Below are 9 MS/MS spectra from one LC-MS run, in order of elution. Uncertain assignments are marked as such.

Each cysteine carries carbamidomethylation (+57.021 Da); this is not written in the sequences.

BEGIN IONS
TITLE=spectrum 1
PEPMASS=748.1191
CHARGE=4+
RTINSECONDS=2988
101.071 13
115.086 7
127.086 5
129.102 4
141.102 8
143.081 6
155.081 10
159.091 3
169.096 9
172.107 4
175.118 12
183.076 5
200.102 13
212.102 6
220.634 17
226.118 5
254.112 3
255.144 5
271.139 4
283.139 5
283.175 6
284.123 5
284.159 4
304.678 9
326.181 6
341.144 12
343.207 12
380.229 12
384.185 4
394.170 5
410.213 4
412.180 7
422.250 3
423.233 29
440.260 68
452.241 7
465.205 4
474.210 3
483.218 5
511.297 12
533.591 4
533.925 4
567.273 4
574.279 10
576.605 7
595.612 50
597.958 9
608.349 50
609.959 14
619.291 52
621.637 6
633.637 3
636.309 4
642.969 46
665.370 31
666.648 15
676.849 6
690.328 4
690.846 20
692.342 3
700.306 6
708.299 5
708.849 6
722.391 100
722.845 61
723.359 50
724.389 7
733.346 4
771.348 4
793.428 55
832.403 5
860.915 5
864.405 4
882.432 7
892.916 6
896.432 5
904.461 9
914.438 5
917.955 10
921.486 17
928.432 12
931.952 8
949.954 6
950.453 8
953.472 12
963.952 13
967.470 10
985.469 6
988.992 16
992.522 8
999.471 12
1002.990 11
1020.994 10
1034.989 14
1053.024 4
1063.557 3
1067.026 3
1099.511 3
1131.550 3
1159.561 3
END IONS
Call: (ac)-M(ox)QRPEAWPRPHPGEGAAAAQAGGPAPPAR
Estimated confidence: 99%
Lower-ranked matches: -
Marked peaks: 722.391 = y8+, 440.260 = y4+, 722.845 = b11++, 793.428 = y9+, 619.291 = b16+++, 608.349 = y6+, 595.612 = b15+++, 642.969 = b17+++, 665.370 = y7+, 423.233 = y4-NH3+, 220.634 = y4++, 921.486 = y10+, 666.648 = b18+++, 1034.989 = b19++, 200.102 = int AQ, 963.952 = b17++, 101.071 = imm Q, 175.118 = y1+, 928.432 = b16++, 999.471 = b18++, 343.207 = y3+, 341.144 = int PGEG, 511.297 = y5+, 155.081 = int PG, 304.678 = y6++, 904.461 = y10-NH3+, 169.096 = int PA, 992.522 = y11+, 141.102 = int PA-CO, 412.180 = int PGEGA, 115.086 = int AA-CO, 576.605 = b14+++, 700.306 = b5+, 143.081 = int AA, 892.916 = b15++, 326.181 = y3-NH3+, 212.102 = int GGP, 226.118 = int GPA, 127.086 = int PG-CO, 483.218 = int PGEGAA, 284.123 = int PGE, 283.139 = int AGGP, 690.328 = b19+++, 271.139 = int AAQ, 172.107 = y3++, 533.925 = b13+++ iso1, 864.405 = b14++, 771.348 = b6+, 636.309 = b5-CH4SO+, 410.213 = b3-CH4SO+, 533.591 = b13+++, 159.091 = imm W, 1063.557 = y12+, 422.250 = y4-H2O+, 474.210 = b3+, 254.112 = b2-CH4SO+

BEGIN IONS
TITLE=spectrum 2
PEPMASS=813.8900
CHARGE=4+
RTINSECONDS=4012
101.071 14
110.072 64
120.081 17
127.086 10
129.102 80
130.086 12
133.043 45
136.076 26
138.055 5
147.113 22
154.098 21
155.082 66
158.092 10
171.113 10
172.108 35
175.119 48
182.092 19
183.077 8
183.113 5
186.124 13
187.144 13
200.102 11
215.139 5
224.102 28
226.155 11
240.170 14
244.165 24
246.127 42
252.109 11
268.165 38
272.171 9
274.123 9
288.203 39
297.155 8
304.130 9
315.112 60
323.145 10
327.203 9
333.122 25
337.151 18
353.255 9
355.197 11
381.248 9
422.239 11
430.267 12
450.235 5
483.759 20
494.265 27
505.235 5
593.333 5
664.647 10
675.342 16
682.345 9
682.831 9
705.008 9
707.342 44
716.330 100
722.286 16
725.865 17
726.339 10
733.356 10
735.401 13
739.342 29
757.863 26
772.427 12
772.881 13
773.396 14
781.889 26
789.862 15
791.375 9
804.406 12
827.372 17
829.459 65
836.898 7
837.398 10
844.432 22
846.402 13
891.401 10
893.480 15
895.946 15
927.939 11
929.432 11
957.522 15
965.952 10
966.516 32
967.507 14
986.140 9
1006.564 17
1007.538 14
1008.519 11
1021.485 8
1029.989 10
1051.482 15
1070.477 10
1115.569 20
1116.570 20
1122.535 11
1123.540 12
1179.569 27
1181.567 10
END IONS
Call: QAPGLLWDASHQQEQ(deam)PTSSSHHGGAGAVEIR
Estimated confidence: 75%
Lower-ranked matches: QAPGLLWDASHQ(deam)QEQPTSSSHHGGAGAVEIR - 5%; QAPGLLWDASHQQ(deam)EQPTSSSHHGGAGAVEIR - 5%
The peaks do not settle the modification site.
Marked peaks (best match): 829.459 = y9+, 110.072 = imm H, 175.119 = y1+, 288.203 = y2+, 268.165 = int PGL, 172.108 = a2+, 966.516 = y10+, 781.889 = y16++, 483.759 = y10++, 182.092 = b2-H2O+, 337.151 = b4-NH3+, 101.071 = a1+, 772.881 = y16-H2O++, 846.402 = y17++, 772.427 = y8+, 929.432 = y26+++, 252.109 = int HGG, 200.102 = b2+, 1029.989 = y20-H2O++, 323.145 = int HGGA, 733.356 = y15++, 158.092 = y1-NH3+, 837.398 = y17-H2O++, 965.952 = y19-H2O++, 791.375 = y23+++, 682.831 = y14++, 381.248 = int PGLL, 986.140 = y28+++, 297.155 = b3+, 183.077 = b2-NH3+, 836.898 = b15-H2O++, 450.235 = b5-NH3+

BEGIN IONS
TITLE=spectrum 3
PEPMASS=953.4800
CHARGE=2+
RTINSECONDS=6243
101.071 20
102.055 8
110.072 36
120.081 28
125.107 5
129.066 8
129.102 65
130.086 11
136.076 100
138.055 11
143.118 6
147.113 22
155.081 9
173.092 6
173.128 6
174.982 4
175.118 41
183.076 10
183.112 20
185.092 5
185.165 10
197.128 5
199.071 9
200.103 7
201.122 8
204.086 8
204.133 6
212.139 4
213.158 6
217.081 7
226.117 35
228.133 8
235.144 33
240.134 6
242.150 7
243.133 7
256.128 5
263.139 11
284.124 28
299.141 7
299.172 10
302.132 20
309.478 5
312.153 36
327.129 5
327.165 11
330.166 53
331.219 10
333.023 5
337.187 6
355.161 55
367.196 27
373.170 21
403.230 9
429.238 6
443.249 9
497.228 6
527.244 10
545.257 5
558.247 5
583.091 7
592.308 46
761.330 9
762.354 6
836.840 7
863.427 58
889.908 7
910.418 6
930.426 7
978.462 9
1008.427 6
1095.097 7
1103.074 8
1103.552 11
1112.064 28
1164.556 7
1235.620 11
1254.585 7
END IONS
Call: LSELVQ(deam)AVSDPSSPQYGK
Estimated confidence: 55%
Lower-ranked matches: LSELVQAVSDPSSPQYGK with an M+1 precursor - 40%
The 1 Da shift has two readings: isotope or deamidation.
Marked peaks (best match): 136.076 = imm Y, 129.102 = y1-H2O+, 863.427 = y8+, 330.166 = b3+, 592.308 = y5+, 312.153 = b3-H2O+, 284.124 = int VSD-H2O, 367.196 = y3+, 147.113 = y1+, 373.170 = int AVSD, 183.112 = b2-H2O+, 302.132 = int VSD, 101.071 = imm Q, 130.086 = y1-NH3+, 443.249 = b4+, 978.462 = y9+, 102.055 = imm E, 201.122 = b2+, 1164.556 = y11+, 173.128 = a2+, 204.133 = y2+

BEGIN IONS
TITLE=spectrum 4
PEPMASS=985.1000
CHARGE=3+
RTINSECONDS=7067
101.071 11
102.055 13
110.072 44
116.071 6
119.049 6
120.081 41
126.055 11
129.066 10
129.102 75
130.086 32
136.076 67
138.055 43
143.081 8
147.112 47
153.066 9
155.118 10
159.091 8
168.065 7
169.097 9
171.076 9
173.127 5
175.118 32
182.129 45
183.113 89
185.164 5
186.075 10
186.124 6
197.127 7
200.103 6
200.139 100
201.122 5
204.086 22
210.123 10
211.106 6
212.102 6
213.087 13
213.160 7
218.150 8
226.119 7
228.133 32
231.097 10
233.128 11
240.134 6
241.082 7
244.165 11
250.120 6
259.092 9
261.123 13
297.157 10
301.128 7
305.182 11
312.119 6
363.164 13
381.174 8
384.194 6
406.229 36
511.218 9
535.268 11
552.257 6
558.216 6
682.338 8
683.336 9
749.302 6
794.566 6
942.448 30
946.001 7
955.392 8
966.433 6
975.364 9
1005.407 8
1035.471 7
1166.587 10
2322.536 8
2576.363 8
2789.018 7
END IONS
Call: QVSTEEAQAWCRDNGDYPYFETSAK with an M+1 precursor
Estimated confidence: 80%
Lower-ranked matches: QVSTEEAQAWCRDN(deam)GDYPYFETSAK - 10%
Marked peaks (best match): 200.139 = a2+, 129.102 = y1-H2O+, 136.076 = imm Y, 147.112 = y1+, 120.081 = imm F, 406.229 = y4+, 228.133 = b2+, 130.086 = y1-NH3+, 942.448 = y8+, 102.055 = imm E, 305.182 = y3+, 535.268 = y5+, 101.071 = a1+, 297.157 = b3-H2O+, 210.123 = b2-H2O+, 683.336 = y6+ iso1, 682.338 = y6+, 159.091 = imm W, 218.150 = y2+, 211.106 = b2-NH3+, 201.122 = y2-NH3+

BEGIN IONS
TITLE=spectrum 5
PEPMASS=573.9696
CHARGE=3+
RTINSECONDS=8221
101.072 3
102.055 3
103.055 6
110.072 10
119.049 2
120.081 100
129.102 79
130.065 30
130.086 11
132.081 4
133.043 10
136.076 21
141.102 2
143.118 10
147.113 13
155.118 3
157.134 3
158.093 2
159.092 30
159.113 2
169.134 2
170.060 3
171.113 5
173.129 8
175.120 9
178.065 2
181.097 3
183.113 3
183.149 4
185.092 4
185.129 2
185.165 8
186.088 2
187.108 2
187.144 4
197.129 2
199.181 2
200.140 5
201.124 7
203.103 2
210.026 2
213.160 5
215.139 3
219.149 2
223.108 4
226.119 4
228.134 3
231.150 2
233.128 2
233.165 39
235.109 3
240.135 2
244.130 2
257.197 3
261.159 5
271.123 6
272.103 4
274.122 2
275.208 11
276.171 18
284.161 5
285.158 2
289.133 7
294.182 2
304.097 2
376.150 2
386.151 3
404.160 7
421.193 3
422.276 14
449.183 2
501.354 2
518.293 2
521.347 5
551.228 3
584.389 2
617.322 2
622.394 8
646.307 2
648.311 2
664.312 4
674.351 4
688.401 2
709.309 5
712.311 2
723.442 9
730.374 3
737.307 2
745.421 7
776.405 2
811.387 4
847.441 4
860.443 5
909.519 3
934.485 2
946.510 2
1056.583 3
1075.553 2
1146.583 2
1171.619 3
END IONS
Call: FICKDFWTTVFKK
Estimated confidence: 99%
Lower-ranked matches: -
Marked peaks: 120.081 = imm F, 129.102 = y1-H2O+, 233.165 = a2+, 159.092 = imm W, 422.276 = y3+, 147.113 = y1+, 130.086 = y1-NH3+, 275.208 = y2+, 133.043 = imm C(cam), 723.442 = y6+, 622.394 = y5+, 404.160 = int CKD, 261.159 = b2+, 521.347 = y4+, 664.312 = b5+, 811.387 = b6+, 909.519 = y7+, 551.228 = int CKDF, 421.193 = b3+, 1171.619 = y9+, 730.374 = y11++, 257.197 = y2-H2O+, 1056.583 = y8+, 449.183 = int DFW, 646.307 = b5-H2O+

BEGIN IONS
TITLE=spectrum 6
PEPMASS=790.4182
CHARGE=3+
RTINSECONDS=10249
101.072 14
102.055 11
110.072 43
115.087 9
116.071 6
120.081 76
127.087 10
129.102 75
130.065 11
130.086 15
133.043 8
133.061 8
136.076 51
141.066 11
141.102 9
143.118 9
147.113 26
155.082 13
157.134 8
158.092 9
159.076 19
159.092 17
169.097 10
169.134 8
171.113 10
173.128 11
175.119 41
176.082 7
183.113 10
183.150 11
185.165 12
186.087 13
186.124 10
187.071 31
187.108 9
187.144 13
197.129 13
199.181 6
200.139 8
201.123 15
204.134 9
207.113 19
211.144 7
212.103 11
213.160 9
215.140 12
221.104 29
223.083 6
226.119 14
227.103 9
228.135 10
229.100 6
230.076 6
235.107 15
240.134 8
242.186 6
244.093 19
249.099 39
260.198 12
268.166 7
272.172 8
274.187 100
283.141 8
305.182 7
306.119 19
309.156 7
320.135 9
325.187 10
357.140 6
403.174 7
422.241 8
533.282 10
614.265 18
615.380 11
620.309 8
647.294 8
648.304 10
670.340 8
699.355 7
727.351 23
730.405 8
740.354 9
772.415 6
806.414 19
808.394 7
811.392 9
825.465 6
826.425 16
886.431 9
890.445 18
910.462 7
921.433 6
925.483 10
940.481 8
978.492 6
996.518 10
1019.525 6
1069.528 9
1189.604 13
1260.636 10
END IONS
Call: (pyro)-QHGPPNIVVAIAGNKCDLIDVR
Estimated confidence: 99%
Lower-ranked matches: -
Marked peaks: 274.187 = y2+, 110.072 = imm H, 175.119 = y1+, 249.099 = b2+, 221.104 = a2+, 727.351 = b7+, 306.119 = b3+, 890.445 = y7+, 614.265 = b6+, 826.425 = b8+, 101.072 = imm Q, 1189.604 = y10+, 615.380 = y5+, 1260.636 = y11+, 925.483 = b9+, 325.187 = int PNI, 996.518 = b10+, 158.092 = y1-NH3+, 730.405 = y6+, 133.043 = imm C(cam), 422.241 = int PPNI, 808.394 = b8-H2O+, 699.355 = a7+, 309.156 = int PPN, 403.174 = b4+, 772.415 = y14++

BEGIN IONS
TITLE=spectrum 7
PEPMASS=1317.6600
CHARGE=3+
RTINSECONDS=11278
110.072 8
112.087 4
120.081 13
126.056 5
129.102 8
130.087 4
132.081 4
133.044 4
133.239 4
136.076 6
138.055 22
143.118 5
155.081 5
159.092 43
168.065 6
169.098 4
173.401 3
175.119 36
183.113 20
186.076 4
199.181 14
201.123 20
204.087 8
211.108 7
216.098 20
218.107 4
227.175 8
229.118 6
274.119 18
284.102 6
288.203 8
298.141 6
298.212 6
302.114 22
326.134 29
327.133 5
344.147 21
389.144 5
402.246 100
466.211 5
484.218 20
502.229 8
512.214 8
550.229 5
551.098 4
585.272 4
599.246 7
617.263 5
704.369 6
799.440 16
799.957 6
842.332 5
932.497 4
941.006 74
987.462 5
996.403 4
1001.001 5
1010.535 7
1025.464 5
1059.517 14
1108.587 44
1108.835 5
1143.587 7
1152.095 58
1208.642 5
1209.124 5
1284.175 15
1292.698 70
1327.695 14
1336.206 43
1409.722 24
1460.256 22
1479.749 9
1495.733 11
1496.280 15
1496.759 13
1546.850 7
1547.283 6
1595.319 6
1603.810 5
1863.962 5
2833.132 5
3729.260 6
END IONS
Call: EVDWSQNTATFSPAISPTHPGEGLVLRPLCTADLNR with an M+1 precursor
Estimated confidence: 80%
Lower-ranked matches: EVDWSQN(deam)TATFSPAISPTHPGEGLVLRPLCTADLNR - 10%
Marked peaks (best match): 402.246 = y3+, 941.006 = y17++, 1292.698 = y24++, 1152.095 = y21++, 1108.587 = y20++, 1336.206 = y25++, 159.092 = imm W, 175.119 = y1+, 326.134 = b3-H2O+, 1409.722 = y26++, 1460.256 = y27++, 302.114 = int DW, 344.147 = b3+, 216.098 = int SQ, 201.123 = a2+, 274.119 = int WS, 799.440 = y14++, 1284.175 = y24-NH3++, 1059.517 = y9+, 1327.695 = y25-NH3++, 120.081 = imm F, 110.072 = imm H, 512.214 = b4-H2O+, 1143.587 = y21-NH3++, 599.246 = b5-H2O+, 211.108 = b2-H2O+, 229.118 = b2+, 1208.642 = y22++, 1863.962 = y17-NH3+, 842.332 = b7-NH3+, 1001.001 = y18-NH3++, 389.144 = int DWS, 155.081 = int PG, 617.263 = b5+, 932.497 = y17-NH3++, 112.087 = imm R-NH3, 169.098 = int PA, 133.044 = imm C(cam)

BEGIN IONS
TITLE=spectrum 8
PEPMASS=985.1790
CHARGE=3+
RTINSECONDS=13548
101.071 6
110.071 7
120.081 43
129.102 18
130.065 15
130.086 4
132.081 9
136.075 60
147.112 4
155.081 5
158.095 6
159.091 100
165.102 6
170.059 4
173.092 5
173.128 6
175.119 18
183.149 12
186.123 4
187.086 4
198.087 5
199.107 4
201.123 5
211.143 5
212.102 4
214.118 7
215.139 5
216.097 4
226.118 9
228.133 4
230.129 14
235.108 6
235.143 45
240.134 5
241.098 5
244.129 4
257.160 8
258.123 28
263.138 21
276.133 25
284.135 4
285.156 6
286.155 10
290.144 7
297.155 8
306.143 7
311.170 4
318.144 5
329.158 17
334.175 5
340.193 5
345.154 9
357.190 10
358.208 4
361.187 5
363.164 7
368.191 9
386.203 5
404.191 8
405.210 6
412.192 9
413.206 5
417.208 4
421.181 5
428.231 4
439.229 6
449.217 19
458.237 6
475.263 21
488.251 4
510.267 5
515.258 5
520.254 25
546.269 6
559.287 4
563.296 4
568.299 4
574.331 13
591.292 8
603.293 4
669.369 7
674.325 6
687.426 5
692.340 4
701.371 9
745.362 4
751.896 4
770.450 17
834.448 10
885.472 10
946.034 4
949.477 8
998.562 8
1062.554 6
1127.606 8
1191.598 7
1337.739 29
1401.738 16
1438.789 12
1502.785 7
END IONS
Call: YVWAATAGGVFQSITPIEIDM(ox)IVGKDR
Estimated confidence: 99%
Lower-ranked matches: -
Marked peaks: 159.091 = imm W, 136.075 = imm Y, 235.143 = a2+, 120.081 = imm F, 1337.739 = y12-CH4SO+, 258.123 = int WA, 520.254 = b4+, 276.133 = int FQ, 263.138 = b2+, 475.263 = y4+, 449.217 = b3+, 175.119 = y1+, 770.450 = y7-CH4SO+, 329.158 = int WAA, 1401.738 = y12+, 230.129 = int WA-CO, 574.331 = y5+, 1438.789 = y13-CH4SO+, 183.149 = int PI-CO, 834.448 = y7+, 286.155 = int VW, 885.472 = y8-CH4SO+, 357.190 = int VWA, 701.371 = y12++, 345.154 = int FQS-H2O, 949.477 = y8+, 998.562 = y9-CH4SO+, 591.292 = b5+, 1127.606 = y10-CH4SO+, 214.118 = int GGV, 290.144 = y2+, 363.164 = int FQS, 669.369 = y12-CH4SO++, 1191.598 = y10+, 1502.785 = y13+, 173.128 = int SI-CO, 101.071 = imm Q, 674.325 = b6-H2O+, 285.156 = int AGGV, 1062.554 = y9+, 458.237 = y4-NH3+, 215.139 = int IT, 201.123 = int SI, 198.087 = int QS-H2O, 211.143 = int PI, 173.092 = int AT, 361.187 = int GGVF, 155.081 = int AT-H2O, 186.123 = int GK, 563.296 = a5+, 568.299 = int PIEID, 199.107 = int TP, 751.896 = y13++, 745.362 = b7-H2O+, 692.340 = b6+, 428.231 = int VWAA, 216.097 = int QS, 244.129 = int KD

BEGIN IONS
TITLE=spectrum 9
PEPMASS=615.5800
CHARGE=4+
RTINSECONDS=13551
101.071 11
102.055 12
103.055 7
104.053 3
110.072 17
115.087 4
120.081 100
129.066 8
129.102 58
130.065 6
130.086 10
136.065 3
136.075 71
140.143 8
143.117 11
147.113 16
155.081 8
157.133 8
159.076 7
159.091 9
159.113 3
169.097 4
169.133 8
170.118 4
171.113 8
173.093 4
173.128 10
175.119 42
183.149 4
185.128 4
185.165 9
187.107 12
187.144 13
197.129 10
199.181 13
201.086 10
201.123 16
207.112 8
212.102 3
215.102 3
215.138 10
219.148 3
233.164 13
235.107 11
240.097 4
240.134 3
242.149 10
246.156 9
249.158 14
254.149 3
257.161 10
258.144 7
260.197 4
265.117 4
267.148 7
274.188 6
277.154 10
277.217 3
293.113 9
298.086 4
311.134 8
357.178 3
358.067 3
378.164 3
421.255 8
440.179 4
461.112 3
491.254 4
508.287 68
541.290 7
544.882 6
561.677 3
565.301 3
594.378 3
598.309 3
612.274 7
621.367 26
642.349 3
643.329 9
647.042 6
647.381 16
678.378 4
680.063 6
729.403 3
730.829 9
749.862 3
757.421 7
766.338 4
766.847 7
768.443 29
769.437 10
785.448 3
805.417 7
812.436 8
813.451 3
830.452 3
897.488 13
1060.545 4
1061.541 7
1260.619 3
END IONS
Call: AVKESTITLQQAEYEFLSFVR
Estimated confidence: 90%
Lower-ranked matches: -
Marked peaks: 120.081 = imm F, 136.075 = imm Y, 508.287 = y4+, 175.119 = y1+, 768.443 = y6+, 621.367 = y5+, 201.123 = int LS, 187.144 = int TI-CO, 897.488 = y7+, 102.055 = imm E, 143.117 = a2+, 101.071 = imm Q, 235.107 = int SF, 215.138 = int TI, 197.129 = int TI-H2O, 257.161 = y2-NH3+, 173.128 = int LS-CO, 242.149 = int LQ, 201.086 = int AE, 293.113 = int EY, 421.255 = y3+, 207.112 = int SF-CO, 812.436 = b8-H2O+, 171.113 = b2+, 258.144 = b5++, 274.188 = y2+, 265.117 = int EY-CO, 440.179 = int YEF, 1060.545 = y8+, 173.093 = int AE-CO, 491.254 = y4-NH3+, 598.309 = b6-H2O+, 729.403 = b7+, 813.451 = b8-NH3+, 749.862 = y12-H2O++, 1260.619 = y10+, 830.452 = b8+

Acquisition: Sample source (organism): Homo sapiens. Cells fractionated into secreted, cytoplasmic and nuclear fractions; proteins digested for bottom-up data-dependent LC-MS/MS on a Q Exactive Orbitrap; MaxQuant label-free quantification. Digested with trypsin. Peptide fragmentation: HCD.